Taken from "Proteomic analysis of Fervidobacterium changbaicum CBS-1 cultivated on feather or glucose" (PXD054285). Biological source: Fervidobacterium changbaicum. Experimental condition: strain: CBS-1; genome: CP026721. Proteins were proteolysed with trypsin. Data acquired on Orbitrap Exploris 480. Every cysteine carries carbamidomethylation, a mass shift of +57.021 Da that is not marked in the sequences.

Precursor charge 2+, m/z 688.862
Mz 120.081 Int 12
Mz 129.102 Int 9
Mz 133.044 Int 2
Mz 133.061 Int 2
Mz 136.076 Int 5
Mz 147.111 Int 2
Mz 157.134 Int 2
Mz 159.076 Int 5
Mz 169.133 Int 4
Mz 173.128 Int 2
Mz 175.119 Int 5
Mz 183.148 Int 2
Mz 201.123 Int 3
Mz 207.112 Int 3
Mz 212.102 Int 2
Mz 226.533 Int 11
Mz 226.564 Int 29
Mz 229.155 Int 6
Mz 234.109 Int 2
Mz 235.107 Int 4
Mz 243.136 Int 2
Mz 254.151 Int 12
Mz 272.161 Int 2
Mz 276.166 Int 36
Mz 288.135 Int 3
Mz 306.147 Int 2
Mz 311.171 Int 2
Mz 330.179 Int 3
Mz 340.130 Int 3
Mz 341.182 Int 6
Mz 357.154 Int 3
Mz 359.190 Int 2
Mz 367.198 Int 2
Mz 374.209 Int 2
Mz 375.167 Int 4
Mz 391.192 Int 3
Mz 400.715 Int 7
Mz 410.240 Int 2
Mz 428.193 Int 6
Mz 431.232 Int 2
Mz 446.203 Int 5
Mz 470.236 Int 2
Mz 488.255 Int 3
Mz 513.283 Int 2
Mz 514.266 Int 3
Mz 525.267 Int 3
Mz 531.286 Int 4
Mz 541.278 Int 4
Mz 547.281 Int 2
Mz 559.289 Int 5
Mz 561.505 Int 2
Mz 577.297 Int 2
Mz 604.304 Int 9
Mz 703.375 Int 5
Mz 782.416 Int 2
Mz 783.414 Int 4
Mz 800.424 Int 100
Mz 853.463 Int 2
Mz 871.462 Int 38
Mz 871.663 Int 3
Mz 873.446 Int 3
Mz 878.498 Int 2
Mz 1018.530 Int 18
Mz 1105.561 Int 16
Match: GTLSFAPVGGVDTR
Chance of being right: 99%
Modifications: none | Share of listed intensity explained: 68% | Bond coverage: 11 of 13 | Species: Fervidobacterium changbaicum | Measured neutral mass: 1375.709 Da | Stretches of unproven order: G1-T2, G10-V11
Ions assigned:
y8: 800.424
y9: 871.462
y2: 276.166
y10: 1018.530
y11: 1105.561
imm(F): 120.081
b3-H2O: 254.151
y6: 604.304
y8 2+: 400.715
b4-H2O: 341.182
b6-H2O: 559.289
y1: 175.119
b2: 159.076
y7: 703.375
int SF: 235.107
int LS: 201.123
y3: 391.192
b5-H2O: 488.255
int PVGGVD: 525.267
int SF-CO: 207.112
b4: 359.190
y8-H2O: 782.416
y5: 547.281
int PVGGV: 410.240
b3: 272.161
b6: 577.297
int PVGG: 311.171
int LS-CO: 173.128